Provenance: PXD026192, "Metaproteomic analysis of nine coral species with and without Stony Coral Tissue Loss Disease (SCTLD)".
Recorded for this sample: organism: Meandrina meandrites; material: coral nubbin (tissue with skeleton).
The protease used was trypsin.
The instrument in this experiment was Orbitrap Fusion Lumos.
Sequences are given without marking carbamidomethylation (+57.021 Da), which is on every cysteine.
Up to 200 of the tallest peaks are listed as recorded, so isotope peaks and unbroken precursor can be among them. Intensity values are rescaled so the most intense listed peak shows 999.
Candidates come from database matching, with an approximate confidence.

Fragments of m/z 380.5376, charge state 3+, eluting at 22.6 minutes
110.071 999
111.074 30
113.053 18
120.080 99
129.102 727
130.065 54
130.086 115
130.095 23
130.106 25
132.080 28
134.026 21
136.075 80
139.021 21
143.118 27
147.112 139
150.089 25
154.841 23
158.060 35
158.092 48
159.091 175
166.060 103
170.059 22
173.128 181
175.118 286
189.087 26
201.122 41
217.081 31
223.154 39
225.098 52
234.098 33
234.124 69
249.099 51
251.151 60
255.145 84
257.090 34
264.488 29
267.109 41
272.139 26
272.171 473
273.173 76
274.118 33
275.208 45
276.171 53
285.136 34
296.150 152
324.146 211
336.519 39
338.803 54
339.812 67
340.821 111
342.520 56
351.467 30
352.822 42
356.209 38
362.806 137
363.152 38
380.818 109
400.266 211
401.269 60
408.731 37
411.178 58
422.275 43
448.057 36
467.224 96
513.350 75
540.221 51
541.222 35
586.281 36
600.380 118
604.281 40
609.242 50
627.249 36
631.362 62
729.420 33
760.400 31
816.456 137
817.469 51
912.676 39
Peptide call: HWSESLKPR (0.99)
Modified residues: none
Molecular formula: C51H78N16O14
Theoretical neutral mass: 1138.5883 Da
Precursor mass error: +2.3 ppm
Explained intensity: 54%
Bond coverage: 7 of 8
Measured neutral mass: 1138.591 Da
What each peak is:
m/z 110.07: imm(H)
m/z 272.17: y2
m/z 175.12: y1
m/z 324.15: b2
m/z 400.27: y3
m/z 173.13: internal SL-CO
m/z 159.09: imm(W)
m/z 296.15: a2
m/z 816.46: y7
m/z 600.38: y5
m/z 255.15: y2-NH3
m/z 273.17: y2 iso1
m/z 513.35: y4
m/z 401.27: y3 iso1
m/z 411.18: b3
m/z 540.22: b4
m/z 609.24: b5-H2O
m/z 158.09: y1-NH3
m/z 201.12: internal SL
m/z 356.21: y6-H2O^2
m/z 408.73: y7^2
m/z 627.25: b5
m/z 541.22: b4 iso1
m/z 729.42: y6
m/z 274.12: internal WS
m/z 217.08: internal SE
m/z 111.07: imm(H) iso1
m/z 189.09: internal SE-CO